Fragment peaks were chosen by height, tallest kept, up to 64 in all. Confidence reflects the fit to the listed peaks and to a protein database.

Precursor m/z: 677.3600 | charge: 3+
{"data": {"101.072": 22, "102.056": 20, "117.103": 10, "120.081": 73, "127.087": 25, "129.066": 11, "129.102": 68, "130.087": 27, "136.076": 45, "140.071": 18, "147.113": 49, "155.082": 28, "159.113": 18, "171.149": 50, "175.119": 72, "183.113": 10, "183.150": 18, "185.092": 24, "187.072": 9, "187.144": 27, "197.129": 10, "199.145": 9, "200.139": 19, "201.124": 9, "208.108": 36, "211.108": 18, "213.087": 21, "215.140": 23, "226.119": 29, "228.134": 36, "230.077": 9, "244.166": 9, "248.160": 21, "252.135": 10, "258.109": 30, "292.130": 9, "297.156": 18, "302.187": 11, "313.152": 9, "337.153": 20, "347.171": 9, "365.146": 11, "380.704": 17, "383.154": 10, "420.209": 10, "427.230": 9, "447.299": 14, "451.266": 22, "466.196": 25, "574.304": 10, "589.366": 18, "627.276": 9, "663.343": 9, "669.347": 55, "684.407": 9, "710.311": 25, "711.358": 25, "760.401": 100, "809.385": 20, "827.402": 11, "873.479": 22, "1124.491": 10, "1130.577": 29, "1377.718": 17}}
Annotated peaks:
101.072 → Imm-Q
120.081 → Imm-F
129.102 → y1-H2O
130.087 → y1-NH3
147.113 → y1
200.139 → a2
211.108 → b2-NH3
226.119 → internal-PGA
228.134 → b2
248.160 → y2
297.156 → internal-PGAA
347.171 → internal-QAF
427.230 → b4
574.304 → b5
589.366 → y5
First choice: VQQAFPGAATNDQLVAK[+43.0058]TK
Probability: 30%
Lower-ranked matches: nothing close
Precursor neutral mass: 2029.058 Da

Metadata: The sample comes from Phaeodactylum tricornutum. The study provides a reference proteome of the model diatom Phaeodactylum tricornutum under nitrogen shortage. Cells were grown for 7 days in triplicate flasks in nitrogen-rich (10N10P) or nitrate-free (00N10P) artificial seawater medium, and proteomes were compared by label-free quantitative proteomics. 20 µg protein stacked in NuPAGE gel, in-gel trypsin digestion, tip-based strong cation exchange into 4 fractions, C18 desalting; nanoLC (Reprosil C18, 140 min gradient) on Q Exactive HF, data-dependent MS/MS. Sample details: strain: Pt1 CCMP2561; material: cells; time: 7 days. The digest was prepared with trypsin. Which instrument and fragmentation? Q Exactive HF and HCD.